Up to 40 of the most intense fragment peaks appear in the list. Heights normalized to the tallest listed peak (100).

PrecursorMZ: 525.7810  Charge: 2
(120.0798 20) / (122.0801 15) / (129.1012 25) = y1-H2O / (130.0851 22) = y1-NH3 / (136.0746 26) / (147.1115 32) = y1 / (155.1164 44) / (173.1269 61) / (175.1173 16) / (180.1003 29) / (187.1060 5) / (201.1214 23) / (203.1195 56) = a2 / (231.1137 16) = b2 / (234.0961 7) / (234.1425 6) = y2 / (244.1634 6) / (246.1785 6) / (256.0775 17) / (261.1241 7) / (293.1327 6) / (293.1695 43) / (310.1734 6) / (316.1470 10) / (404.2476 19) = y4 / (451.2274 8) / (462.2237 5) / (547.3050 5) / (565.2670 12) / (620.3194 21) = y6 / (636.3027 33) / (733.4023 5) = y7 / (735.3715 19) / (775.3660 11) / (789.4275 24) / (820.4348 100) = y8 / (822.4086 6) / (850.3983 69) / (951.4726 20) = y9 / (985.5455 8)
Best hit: VMSLTDGLSK (confident, 99%)
Elemental formula: C44H79N11O16S | Calculated monoisotopic mass: 1049.5427 Da | Mass error: +4.5 ppm | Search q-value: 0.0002

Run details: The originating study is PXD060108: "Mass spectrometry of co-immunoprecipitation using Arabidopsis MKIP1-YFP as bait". The sample comes from Arabidopsis thaliana. Recorded for this sample: strain: Col-0; extract: anti-YFP co-immunoprecipitate. Cleaved with trypsin. Instrument = Q Exactive. Charge deconvolution was applied to those fragments whose charge was readable.